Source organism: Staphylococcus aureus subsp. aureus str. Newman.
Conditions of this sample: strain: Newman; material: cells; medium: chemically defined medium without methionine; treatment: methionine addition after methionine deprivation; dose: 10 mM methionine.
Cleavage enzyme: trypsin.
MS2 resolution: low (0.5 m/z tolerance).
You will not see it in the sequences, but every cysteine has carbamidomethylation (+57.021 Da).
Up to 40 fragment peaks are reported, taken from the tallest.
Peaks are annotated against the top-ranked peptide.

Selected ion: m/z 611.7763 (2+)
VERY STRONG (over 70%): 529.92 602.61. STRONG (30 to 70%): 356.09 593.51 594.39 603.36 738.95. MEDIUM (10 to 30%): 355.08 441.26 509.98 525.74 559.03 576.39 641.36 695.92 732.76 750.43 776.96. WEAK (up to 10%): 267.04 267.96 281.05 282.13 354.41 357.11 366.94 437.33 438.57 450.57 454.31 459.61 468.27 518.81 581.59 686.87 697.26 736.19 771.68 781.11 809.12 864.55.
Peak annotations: y8 2+ 468.27; y9 2+ 525.74; y10 2+ 576.39; prec-H2O 2+ 602.61; b7 697.26; y6 750.43; y7 864.55
Possible identities:
  ATDANHSYTSR 99%
Calculated monoisotopic mass: 1221.5374 Da; Explained intensity: 22%; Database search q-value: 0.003; Organism: Staphylococcus aureus; Termini: one end was not made by the enzyme